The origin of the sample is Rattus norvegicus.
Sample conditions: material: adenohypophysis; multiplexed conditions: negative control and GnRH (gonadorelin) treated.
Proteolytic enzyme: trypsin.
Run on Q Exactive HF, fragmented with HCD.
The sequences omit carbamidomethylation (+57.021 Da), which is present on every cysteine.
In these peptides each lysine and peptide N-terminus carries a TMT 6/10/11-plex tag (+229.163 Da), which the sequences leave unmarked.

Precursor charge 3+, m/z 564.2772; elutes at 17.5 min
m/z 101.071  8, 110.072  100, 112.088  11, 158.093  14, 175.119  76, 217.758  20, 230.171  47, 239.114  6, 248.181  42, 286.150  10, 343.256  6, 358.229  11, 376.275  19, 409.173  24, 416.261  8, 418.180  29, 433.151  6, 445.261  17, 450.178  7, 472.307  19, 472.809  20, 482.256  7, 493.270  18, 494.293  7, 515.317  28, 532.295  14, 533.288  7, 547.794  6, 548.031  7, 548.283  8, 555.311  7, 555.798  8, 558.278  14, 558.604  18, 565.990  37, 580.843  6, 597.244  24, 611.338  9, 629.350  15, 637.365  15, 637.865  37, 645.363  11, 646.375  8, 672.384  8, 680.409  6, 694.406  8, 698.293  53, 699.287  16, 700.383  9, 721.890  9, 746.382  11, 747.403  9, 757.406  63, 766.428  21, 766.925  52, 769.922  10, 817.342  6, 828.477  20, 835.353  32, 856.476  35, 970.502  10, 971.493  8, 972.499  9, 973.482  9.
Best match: QSPSAGVHTFCDR
How sure: confident, 99%
Alternative assignments: none found
Modifications: only the fixed ones
Elemental formula: C68[13C]4H112N21[15N]O23S
Bonds covered: 10 of 12
Neutral mass: 1689.810 Da
Annotation: Imm-H 110.072, y1 175.119, b6 757.406, y5 698.293, tag ion 230.171, b7 856.476, y6 835.353, y6^2 418.180, y4 597.244, y6-H2O^2 409.173, a7 828.477, prec-NH3^3 558.604, b2 445.261, b4 629.350, prec-H2O^3 558.278, y1-NH3 158.093, b1 358.229, Imm-R-NH3 112.088, b5 700.383, b4-H2O 611.338, Imm-Q 101.071, y3 450.178, y6-H2O 817.342, b9^2 547.794, internal HT 239.114, y3-NH3 433.151